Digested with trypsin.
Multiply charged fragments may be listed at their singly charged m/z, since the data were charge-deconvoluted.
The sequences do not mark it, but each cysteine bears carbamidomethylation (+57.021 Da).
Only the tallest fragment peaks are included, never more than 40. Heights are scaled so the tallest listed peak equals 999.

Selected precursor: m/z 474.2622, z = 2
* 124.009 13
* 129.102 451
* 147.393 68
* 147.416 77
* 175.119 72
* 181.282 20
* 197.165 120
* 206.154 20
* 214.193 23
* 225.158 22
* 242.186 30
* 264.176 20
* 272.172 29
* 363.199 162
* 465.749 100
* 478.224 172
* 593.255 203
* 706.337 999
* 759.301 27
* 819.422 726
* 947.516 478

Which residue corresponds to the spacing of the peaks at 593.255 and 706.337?
A residue mass of 113.084, that of leucine or isoleucine (L/I), matches the observed gap of 113.082.

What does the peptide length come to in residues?
8 residues long.

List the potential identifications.
* KLLDDTSR, probability 99%

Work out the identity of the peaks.
706.34 y6; 819.42 y7; 947.52 precursor; 593.26 y5; 478.22 y4; 363.20 y3; 465.75 precursor-NH3++; 175.12 y1; 242.19 b2; 214.19 a2; 225.16 b2-NH3

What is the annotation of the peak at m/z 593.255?
For m/z 593.255, the assignment is y5: the last 5 residues (DDTSR), charge 1+.